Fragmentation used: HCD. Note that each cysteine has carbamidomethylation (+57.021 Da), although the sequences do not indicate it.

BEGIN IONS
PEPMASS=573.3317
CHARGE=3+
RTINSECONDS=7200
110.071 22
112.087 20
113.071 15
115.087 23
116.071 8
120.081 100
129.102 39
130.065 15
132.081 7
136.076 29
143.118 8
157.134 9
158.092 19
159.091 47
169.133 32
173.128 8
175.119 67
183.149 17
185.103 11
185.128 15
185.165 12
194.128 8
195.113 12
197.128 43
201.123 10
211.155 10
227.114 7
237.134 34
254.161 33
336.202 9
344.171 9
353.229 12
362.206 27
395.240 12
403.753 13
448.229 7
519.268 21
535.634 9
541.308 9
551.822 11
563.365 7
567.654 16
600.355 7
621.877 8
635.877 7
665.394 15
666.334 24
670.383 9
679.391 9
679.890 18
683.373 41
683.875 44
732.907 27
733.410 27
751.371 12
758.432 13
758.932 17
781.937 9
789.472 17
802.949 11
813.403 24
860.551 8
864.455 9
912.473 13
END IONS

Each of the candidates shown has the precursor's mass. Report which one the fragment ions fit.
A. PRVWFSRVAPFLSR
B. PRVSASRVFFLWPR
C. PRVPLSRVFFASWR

PRVPLSRVFFASWR, option C.

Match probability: 99%
Labelled peaks: R-17 immonium = 112.087 | F immonium = 120.081 | y(1)-17 = 158.092 | W immonium = 159.091 | VP-28 internal = 169.133 | LS-28 internal = 173.128 | y(1) = 175.119 | VP internal = 197.128 | LS internal = 201.123 | b(2)-17 = 237.134 | b(2) = 254.161 | b(3)-17 = 336.202 | y(2)-17 = 344.171 | b(3) = 353.229 | b(7)-17^2+ = 395.240 | b(7)^2+ = 403.753 | y(3) = 448.229 | y(4) = 519.268 | b(5) = 563.365 | p-17^3+ = 567.654 | b(10)^2+ = 600.355 | b(11)^2+ = 635.877 | y(5) = 666.334 | b(12)-18^2+ = 670.383 | b(12)^2+ = 679.391 | y(11)^2+ = 683.373 | y(11)^2+ 13C = 683.875 | y(12)^2+ = 732.907 | y(12)^2+ 13C = 733.410 | b(7)-17 = 789.472 | y(6) = 813.403 | y(7) = 912.473